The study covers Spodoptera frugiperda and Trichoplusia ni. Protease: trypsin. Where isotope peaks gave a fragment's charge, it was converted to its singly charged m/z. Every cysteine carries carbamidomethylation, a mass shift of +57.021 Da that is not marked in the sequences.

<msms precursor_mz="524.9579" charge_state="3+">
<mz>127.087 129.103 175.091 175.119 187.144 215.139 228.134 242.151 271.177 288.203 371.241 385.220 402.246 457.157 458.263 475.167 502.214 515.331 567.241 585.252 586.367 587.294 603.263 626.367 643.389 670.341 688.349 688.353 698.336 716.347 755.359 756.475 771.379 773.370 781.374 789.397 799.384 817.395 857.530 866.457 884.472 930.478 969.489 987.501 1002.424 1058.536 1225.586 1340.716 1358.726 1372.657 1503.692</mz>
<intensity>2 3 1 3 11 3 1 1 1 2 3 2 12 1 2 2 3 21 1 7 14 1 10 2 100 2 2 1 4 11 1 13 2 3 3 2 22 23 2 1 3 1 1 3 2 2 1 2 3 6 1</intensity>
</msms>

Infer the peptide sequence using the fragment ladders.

In neutral form, the 3+ precursor at m/z 524.9579 has a mass of 1571.852 Da.

Take water plus a proton (19.018) as the start and read the y series from the C-terminus:
y1 175.119: +156.101 = R
y2 288.203: +113.084 = L/I
y3 402.246: +114.043 = N
y4 515.331: +113.085 = L/I
y5 586.367: +71.036 = A
y6 643.389: +57.022 = G
y7 756.475: +113.086 = L/I
y ion 1358.726: +602.251 = a gap that this step does not resolve
The whole peptide (MH+) lies 214.13 above the last y ion, matching a gap that could be L/I + T

b series | from N-terminus | start H+ (1.007):
b2 215.139: +214.132 = a gap that could be L/I + T
b4 458.263: +243.124 = a gap that could be D + K, or R + S
b6 716.347: +258.084 = tentatively E + E
b7 817.395: +101.048 = T
b8 930.478: +113.083 = L/I
b9 987.501: +57.023 = G
b10 1058.536: +71.035 = A

Sequence with mass gaps: <214.132><243.124><258.084>TLGALNLR. L = Leu or Ile.

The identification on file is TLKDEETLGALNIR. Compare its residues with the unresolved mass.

TL accounts for the 214.132 gap (calc. 214.132).
KD accounts for the 243.124 gap (calc. 243.122).
EE accounts for the 258.084 gap (calc. 258.085).
The whole peptide comes to 1571.852 Da, against 1571.852 measured.

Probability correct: 0.99
Interpreted peaks: 175.119 is y1, 187.144 is a2, 215.139 is b2, 228.134 is int. LN, 242.151 is int. LGA, 271.177 is y2-NH3, 288.203 is y2, 385.220 is y3-NH3, 402.246 is y3, 458.263 is b4, 475.167 is int. DEET, 502.214 is int. KDEE, 515.331 is y4, 586.367 is y5, 626.367 is y6-NH3, 643.389 is y6, 688.353 is a6, 698.336 is b6-H2O, 716.347 is b6, 756.475 is y7, 789.397 is a7, 799.384 is b7-H2O, 817.395 is b7, 930.478 is b8, 969.489 is b9-H2O, 987.501 is b9, 1058.536 is b10, 1340.716 is y12-H2O, 1358.726 is y12